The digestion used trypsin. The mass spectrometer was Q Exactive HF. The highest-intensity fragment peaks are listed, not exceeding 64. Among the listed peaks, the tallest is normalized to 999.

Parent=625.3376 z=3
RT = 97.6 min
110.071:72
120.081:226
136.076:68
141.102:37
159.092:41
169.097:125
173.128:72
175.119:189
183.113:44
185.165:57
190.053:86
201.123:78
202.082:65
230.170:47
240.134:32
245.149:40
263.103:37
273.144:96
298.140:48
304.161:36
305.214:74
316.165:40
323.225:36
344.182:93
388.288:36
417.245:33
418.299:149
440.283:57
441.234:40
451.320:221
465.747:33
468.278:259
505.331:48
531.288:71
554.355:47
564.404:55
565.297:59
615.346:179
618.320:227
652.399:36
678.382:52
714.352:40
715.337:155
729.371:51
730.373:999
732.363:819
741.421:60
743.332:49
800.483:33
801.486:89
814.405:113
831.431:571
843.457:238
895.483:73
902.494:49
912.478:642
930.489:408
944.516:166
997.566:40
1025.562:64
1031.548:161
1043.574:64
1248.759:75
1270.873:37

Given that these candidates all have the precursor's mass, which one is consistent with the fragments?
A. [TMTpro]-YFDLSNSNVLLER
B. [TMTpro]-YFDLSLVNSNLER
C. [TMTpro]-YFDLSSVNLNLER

[TMTpro]-YFDLSLVNSNLER, choice B. A count of matched b and y ions gives 10 for A, 15 for B and 11 for C.

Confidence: 0.99
Explained peaks:
  175.12 y_1
  304.16 y_2
  417.25 y_3
  531.29 y_4
  618.32 y_5
  732.36 y_6
  831.43 y_7
  944.52 y_8
  1031.55 y_9
  468.28 b_1
  615.35 b_2
  730.37 b_3
  843.46 b_4
  930.49 b_5
  1043.57 b_6
  714.35 y_6-18
  715.34 y_6-17
  814.41 y_7-17
  912.48 b_5-18
  1025.56 b_6-18
  440.28 a_1
  902.49 a_5
  173.13 int. LS-28
  183.11 int. LS-18
  201.12 int. LS
  202.08 int. NS
  263.10 int. FD
  120.08 immonium F
  136.08 immonium Y
  305.21 tag ion